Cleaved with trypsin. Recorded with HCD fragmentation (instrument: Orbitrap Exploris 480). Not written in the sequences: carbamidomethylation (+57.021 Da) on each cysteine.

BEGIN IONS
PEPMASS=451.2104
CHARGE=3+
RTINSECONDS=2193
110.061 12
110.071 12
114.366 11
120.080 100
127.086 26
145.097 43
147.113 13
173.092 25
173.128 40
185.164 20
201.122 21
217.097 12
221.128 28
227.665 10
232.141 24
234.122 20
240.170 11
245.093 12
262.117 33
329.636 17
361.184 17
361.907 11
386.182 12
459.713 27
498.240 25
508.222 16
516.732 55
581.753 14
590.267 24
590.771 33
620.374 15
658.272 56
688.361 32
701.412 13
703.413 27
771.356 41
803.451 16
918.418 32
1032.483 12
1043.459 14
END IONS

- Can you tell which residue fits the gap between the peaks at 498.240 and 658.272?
  Delta = 160.032; match: cysteine (C) with carbamidomethylation (residue mass 160.031).

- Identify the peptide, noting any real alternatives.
  #1 ATFNFLCHEGR | 99%

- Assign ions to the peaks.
  110.071  imm H
120.080  imm F
145.097  a2+
173.092  b2+
232.141  y2+
234.122  internal FN-CO
262.117  internal FN
329.636  y5++
361.184  y3+
386.182  y6++
459.713  y7++
498.240  y4+
508.222  y8-NH3++
516.732  y8++
581.753  y9-NH3++
590.267  y9++
590.771  y9++ M+1
658.272  y5+
771.356  y6+
918.418  y7+
1032.483  y8+